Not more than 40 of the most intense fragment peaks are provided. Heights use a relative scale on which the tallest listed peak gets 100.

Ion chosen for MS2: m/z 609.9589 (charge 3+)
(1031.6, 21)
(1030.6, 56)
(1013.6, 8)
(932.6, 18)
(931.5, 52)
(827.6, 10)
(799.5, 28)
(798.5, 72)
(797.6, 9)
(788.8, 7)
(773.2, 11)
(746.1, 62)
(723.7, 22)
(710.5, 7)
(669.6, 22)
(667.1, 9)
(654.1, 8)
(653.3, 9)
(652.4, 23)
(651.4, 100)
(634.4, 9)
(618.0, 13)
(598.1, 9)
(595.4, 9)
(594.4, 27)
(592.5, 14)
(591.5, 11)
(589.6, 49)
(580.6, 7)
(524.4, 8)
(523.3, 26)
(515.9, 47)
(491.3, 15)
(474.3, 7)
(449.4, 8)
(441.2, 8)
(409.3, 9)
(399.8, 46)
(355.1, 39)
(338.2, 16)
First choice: YAANAPDIDVFGANAYR
Confidence: 0.99
PTMs: none | Calculated mass: 1826.8588 Da | Error: -2.1 ppm | Intensity explained: 84% | Cleavages seen: 10 of 16 | Precursor neutral mass: 1826.855 Da | Residues the ladder does not order: Y1-A2, A3-A5, P6-D9
Fragment assignments:
(1031.6, 21) b10 13C
(1030.6, 56) b10
(1013.6, 8) b10-NH3
(932.6, 18) b9 13C
(931.5, 52) b9
(827.6, 10) b16++
(799.5, 28) y7 13C
(798.5, 72) y7
(797.6, 9) y15++
(788.8, 7) ?
(773.2, 11) ?
(746.1, 62) b15++
(723.7, 22) ?
(710.5, 7) b14++
(669.6, 22) y12++
(667.1, 9) ?
(654.1, 8) ?
(653.3, 9) ?
(652.4, 23) y6 13C
(651.4, 100) y6
(634.4, 9) y6-NH3
(618.0, 13) b12++
(598.1, 9) ?
(595.4, 9) y5 13C
(594.4, 27) y5
(592.5, 14) ?
(591.5, 11) ?
(589.6, 49) b11++
(580.6, 7) b11-H2O++
(524.4, 8) y4 13C
(523.3, 26) y4
(515.9, 47) b10++
(491.3, 15) b5
(474.3, 7) b5-NH3
(449.4, 8) y8++
(441.2, 8) ?
(409.3, 9) y3
(399.8, 46) b8-H2O++ or y7++
(355.1, 39) ?
(338.2, 16) y2

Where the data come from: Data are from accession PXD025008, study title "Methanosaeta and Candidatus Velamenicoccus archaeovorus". Sample details: run type: fraction series; organism: Methanosaeta and Candidatus Velamenicoccus archaeovorus (enrichment culture); material: cells; medium: methanogenic medium with limonene as carbon source; extract: 10 000 S pellet (10kS cells); fraction: gel slice 04. Proteins were digested with trypsin. Measured on LTQ Orbitrap Velos (CID). Fragment masses are of low resolution, good to about 0.5 m/z.